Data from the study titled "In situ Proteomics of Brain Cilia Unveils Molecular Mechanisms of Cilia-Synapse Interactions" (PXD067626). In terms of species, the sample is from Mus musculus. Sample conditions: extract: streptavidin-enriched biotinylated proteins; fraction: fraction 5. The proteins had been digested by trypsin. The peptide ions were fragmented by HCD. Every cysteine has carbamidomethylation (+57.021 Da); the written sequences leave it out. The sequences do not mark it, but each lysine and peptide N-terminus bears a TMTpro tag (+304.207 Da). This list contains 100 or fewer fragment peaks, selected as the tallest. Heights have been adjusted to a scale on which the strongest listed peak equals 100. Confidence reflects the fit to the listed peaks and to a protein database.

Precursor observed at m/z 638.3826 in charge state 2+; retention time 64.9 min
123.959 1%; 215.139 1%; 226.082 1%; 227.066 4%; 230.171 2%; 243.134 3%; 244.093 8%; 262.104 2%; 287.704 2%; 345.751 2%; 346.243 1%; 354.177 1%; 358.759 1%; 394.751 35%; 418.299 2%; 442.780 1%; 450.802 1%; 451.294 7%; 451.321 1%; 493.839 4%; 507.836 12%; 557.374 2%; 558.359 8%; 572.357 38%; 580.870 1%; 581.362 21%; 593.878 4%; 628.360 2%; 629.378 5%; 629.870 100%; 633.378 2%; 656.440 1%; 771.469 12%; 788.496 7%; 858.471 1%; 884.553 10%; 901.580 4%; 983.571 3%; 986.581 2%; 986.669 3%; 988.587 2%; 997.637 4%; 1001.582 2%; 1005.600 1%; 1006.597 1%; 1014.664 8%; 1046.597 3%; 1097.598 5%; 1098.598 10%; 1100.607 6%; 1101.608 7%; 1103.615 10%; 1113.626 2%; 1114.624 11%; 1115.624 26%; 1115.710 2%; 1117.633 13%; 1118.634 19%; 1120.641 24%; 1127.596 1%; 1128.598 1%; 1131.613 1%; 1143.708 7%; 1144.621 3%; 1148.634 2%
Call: IRVDILEN, highly likely
Molecular formula: C50[13C]7H99N13[15N]2O17
Mass error: -1.0 ppm
Share of listed intensity explained: 56%
Peptide ends: one end was not made by the enzyme
Peak identities:
262.104,y2
858.471,y7
418.299,b1
788.496,b4
394.751,b4^2
901.580,b5
451.294,b5^2
1014.664,b6
507.836,b6^2
1143.708,b7
572.357,b7^2
244.093,y2-18
557.374,b2-17
656.440,b3-17
771.469,b4-17
884.553,b5-17
442.780,b5-17^2
997.637,b6-17
986.669,a6
1115.710,a7
629.378,p-18^2
629.870,p-17^2
215.139,int(LE-28)
243.134,int(LE)